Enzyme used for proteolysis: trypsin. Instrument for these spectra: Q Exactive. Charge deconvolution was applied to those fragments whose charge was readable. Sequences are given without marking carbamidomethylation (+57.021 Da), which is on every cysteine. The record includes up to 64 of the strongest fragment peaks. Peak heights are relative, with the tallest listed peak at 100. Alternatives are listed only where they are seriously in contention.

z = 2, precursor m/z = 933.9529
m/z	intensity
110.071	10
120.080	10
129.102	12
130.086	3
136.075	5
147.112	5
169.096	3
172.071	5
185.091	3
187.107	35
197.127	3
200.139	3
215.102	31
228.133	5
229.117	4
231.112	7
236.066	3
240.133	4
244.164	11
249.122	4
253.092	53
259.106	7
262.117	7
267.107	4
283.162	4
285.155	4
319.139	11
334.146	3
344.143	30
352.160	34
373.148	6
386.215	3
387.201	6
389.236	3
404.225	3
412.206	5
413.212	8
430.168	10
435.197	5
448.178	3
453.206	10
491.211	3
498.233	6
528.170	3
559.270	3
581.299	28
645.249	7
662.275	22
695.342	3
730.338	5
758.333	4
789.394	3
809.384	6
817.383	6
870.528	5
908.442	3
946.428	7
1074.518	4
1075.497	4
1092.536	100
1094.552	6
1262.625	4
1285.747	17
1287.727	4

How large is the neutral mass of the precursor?
A neutral mass of 1865.891 Da follows from (m/z − 1.00728) × 2.

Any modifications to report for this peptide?
Modifications to report: none.

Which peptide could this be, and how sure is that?
DVEFNGIPSVNNPAHEK (99%)

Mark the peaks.
- 147.112: y1
- 413.212: y3
- 581.299: y5
- 695.342: y6
- 809.384: y7
- 908.442: y8
- 1092.536: y10
- 215.102: b2
- 344.143: b3
- 491.211: b4
- 662.275: b6
- 129.102: y1-H2O
- 130.086: y1-NH3
- 1074.518: y10-H2O
- 1075.497: y10-NH3
- 645.249: b6-NH3
- 758.333: b7-NH3
- 187.107: a2
- 169.096: int(PA)
- 172.071: int(NG)
- 185.091: int(PS)
- 229.117: int(VE)
- 262.117: int(FN)
- 267.107: int(HE)
- 285.155: int(NGI)
- 319.139: int(FNG)
- 435.197: int(PAHE)
- 448.178: int(EFNG)
- 110.071: immonium H
- 120.080: immonium F

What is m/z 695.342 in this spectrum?
m/z 695.342: y6, the last 6 residues (NPAHEK), charge 1+.

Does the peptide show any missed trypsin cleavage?
No.

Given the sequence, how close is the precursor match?
The expected m/z is 933.9527, making the error +0.2 ppm.

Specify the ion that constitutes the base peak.
The peak at m/z 1092.536 is the ion y10, which here means the last 10 residues (PSVNNPAHEK), charge 1+.